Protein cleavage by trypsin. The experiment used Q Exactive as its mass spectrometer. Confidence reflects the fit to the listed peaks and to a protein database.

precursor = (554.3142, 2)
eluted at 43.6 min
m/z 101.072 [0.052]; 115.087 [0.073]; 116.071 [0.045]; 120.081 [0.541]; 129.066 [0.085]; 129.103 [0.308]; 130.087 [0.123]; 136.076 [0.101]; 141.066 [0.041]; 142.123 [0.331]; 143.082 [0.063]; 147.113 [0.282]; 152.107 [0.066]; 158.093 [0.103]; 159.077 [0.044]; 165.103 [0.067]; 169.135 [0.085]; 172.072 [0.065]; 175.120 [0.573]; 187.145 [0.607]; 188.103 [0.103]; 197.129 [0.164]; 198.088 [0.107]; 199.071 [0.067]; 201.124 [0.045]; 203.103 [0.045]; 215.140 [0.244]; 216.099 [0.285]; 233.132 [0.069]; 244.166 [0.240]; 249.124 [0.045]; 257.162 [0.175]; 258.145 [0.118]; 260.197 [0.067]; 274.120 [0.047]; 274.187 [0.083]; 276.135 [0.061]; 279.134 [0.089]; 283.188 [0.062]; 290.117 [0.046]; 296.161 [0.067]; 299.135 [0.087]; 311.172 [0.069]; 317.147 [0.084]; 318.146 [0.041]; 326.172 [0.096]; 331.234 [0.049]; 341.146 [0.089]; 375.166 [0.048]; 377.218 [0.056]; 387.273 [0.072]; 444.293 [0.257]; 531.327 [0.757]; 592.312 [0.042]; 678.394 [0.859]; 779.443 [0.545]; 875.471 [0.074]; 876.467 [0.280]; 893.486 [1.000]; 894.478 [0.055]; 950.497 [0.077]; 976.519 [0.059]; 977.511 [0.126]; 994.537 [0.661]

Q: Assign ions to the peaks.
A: 120.081 imm F; 158.093 y1-17; 175.120 y1; 187.145 a2; 188.103 int(TN-28); 197.129 b2-18; 198.088 int(TN-18); 215.140 b2; 216.099 int(TN); 249.124 int(TF); 257.162 y2-17; 258.145 int(SGI); 274.187 y2; 299.135 int(TNT-18); 311.172 b3-18; 317.147 int(TNT); 387.273 y3; 444.293 y4; 531.327 y5; 678.394 y6; 779.443 y7; 875.471 y8-18; 876.467 y8-17; 893.486 y8; 976.519 y9-18; 977.511 y9-17; 994.537 y9

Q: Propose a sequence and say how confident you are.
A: ITNTFSGIVR
Assignment confidence: 99%

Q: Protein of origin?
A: Signal recognition particle protein (ffh, A0AA87NNP4, Treponema medium), residues 5 to 14.